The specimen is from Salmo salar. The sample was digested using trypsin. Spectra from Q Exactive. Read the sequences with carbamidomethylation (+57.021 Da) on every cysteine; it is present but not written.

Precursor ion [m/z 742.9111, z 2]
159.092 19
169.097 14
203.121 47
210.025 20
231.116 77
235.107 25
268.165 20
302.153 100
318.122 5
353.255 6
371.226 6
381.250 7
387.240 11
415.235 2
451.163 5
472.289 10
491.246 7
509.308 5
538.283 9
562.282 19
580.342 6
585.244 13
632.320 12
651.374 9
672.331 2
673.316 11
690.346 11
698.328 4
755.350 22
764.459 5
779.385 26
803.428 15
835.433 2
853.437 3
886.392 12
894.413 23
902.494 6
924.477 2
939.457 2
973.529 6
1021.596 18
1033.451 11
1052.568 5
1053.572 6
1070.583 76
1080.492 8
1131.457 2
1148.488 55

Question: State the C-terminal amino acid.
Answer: Residue: lysine (K).

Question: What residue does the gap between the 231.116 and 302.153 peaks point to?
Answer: Measured gap 71.037 versus residue mass 71.037: a match to alanine (A).

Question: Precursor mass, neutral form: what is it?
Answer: Using (m/z − 1.00728) × 2, the mass is 1483.808 Da.

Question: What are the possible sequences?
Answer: MVAIPAVIQAGSEAK, 0.99

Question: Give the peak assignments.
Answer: 169.097 = PA internal, 203.121 = a2+, 231.116 = b2+, 268.165 = PAV internal, 302.153 = b3+, 381.250 = VAIP internal, 387.240 = a4+, 415.235 = b4+, 491.246 = y5+, 509.308 = PAVIQ internal, 562.282 = y6+, 580.342 = PAVIQA internal, 672.331 = y7-H2O+, 673.316 = y7-NH3+, 690.346 = y7+, 803.428 = y8+, 902.494 = y9+, 973.529 = y10+, 1052.568 = y11-H2O+, 1053.572 = y11-H2O+ 13C, 1070.583 = y11+

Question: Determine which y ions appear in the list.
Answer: y5, y6, y7, y8, y9, y10 and y11.